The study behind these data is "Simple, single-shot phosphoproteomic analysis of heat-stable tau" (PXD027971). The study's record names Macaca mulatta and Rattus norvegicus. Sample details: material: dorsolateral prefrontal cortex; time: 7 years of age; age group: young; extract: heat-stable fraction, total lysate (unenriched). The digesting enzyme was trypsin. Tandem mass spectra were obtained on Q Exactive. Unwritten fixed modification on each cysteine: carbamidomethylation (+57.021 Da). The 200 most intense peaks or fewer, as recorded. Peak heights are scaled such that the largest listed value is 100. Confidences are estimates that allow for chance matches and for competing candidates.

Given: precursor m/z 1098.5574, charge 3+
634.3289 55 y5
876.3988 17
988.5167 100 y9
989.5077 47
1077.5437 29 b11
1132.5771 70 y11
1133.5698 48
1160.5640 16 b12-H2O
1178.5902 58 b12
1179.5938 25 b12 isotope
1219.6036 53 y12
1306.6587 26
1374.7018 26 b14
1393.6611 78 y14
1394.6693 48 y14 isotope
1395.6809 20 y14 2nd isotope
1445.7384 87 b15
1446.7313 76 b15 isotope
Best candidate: KLSTTGSSDSITPVAPTSAVSSSGSPASVMTNIR
Estimated probability: 90%
Lower-ranked matches: nothing close
Elemental formula: C136H233N39O53S
Matched intensity: 84%
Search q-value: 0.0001